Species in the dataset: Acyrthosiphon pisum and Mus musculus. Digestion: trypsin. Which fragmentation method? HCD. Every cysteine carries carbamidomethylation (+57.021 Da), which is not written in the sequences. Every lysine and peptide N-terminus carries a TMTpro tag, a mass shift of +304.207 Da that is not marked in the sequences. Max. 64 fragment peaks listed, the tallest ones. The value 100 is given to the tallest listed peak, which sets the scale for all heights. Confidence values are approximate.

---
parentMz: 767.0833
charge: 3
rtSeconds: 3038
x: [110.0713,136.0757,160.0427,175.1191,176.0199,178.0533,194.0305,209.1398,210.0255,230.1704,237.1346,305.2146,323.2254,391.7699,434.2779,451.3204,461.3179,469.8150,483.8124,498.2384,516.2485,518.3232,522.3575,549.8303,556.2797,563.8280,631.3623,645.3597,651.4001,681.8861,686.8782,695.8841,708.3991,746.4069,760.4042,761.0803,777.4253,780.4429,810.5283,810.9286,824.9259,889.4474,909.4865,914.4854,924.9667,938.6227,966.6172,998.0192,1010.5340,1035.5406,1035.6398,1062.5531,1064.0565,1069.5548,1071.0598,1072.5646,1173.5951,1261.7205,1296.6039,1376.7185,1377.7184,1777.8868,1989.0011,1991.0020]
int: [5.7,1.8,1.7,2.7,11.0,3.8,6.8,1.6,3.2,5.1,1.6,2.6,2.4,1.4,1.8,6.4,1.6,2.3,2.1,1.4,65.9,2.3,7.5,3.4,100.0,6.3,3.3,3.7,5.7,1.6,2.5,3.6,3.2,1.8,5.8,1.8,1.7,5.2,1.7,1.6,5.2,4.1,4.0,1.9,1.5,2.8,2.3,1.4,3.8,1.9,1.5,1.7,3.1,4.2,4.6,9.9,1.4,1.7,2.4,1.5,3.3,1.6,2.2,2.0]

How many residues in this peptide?
14 residues.

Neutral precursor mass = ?
By the relation M = (m/z − 1.00728) × 3, M is 2298.228 Da.

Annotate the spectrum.
451.3204 -> y1 +K, 522.3575 -> y2 +A, 651.4001 -> y3 +E, 780.4429 -> y4 +E, 909.4865 -> y5 +E, 1010.5340 -> y6 +T, 1173.5951 -> y7 +Y, 461.3179 -> b1 +R, 810.5283 -> b4 +HLV, 434.2779 -> b5++ +G, 966.6172 -> b6 +V, 483.8124 -> b6++, 563.8280 -> b7++ +C, 645.3597 -> b8++ +Y, 695.8841 -> b9++ +T, 760.4042 -> b10++ +E, 824.9259 -> b11++ +E, 1777.8868 -> b12 +E, 889.4474 -> b12++, 924.9667 -> b13++ +A, 686.8782 -> b9-H2O++, 938.6227 -> a6, 761.0803 -> precursor-H2O+++, 110.0713 -> H immonium, 136.0757 -> Y immonium, 305.2146 -> intact tag

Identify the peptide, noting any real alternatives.
RHLVGVCYTEEEAK (99%)

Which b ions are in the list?
b1, b4, b5, b6, b7, b8, b9, b10, b11, b12 and b13.

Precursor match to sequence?
Error -0.3 ppm vs. calculated m/z 767.0835.

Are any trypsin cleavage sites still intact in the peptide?
Yes; the enzyme missed 1, after R1.

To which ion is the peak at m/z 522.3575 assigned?
The ion y2 accounts for m/z 522.3575: the last 2 residues (AK), charge 1+.